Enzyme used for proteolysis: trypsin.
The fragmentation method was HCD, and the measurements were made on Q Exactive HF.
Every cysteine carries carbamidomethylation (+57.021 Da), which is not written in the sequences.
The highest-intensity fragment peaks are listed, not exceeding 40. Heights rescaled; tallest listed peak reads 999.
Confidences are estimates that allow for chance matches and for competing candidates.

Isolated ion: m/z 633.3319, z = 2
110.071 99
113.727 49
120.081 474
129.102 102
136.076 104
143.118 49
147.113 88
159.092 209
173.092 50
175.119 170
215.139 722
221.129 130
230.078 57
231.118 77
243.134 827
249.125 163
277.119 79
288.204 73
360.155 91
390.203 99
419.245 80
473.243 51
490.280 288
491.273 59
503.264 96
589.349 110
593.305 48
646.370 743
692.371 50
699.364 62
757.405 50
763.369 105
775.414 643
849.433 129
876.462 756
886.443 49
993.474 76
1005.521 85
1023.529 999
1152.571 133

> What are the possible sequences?
LEFTEGVAMLR (0.99)

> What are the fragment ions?
mz,ion
120.081,Imm-F
175.119,y1
215.139,a2
221.129,internal FT-CO
243.134,b2
249.125,internal FT
277.119,internal EF
288.204,y2
390.203,b3
419.245,y3
473.243,b4-H2O
490.280,y4
503.264,y9-H2O^2
589.349,y5
646.370,y6
757.405,y7-H2O
775.414,y7
876.462,y8
1005.521,y9-H2O
1023.529,y9
1152.571,y10